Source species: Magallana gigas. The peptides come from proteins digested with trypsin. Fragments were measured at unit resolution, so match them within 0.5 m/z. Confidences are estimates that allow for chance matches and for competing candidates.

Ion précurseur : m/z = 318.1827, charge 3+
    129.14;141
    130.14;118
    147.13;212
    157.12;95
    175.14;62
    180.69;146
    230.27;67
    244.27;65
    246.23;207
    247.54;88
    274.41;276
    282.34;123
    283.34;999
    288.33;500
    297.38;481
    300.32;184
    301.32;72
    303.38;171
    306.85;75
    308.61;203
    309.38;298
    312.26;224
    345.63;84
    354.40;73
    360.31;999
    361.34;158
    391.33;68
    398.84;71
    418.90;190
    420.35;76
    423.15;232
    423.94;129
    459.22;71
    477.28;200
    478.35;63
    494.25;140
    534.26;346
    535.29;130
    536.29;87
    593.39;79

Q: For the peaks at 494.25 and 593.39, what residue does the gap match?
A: Difference 99.14, in line with valine (V) (residue mass 99.07).

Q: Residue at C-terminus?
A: That is arginine (R).

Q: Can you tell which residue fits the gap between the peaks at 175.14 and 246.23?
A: The gap equals 71.09 and corresponds to alanine (A), which has a residue mass of 71.04.

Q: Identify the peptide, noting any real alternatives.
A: GVHVTVNAR
Assignment confidence: confident, 99%
Not ruled out: none found

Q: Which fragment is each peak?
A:
  360.31 y3
  288.33 b6-H2O++
  297.38 b6++
  312.26 prec-H2O+++
  246.23 y2
  361.34 y3 13C
  180.69 y3++
  129.14 a2
  494.25 b5
  157.12 b2
  247.54 b5++
  593.39 b6
  354.40 b7++
  459.22 y4
  398.84 y7++
  230.27 y4++
  175.14 y1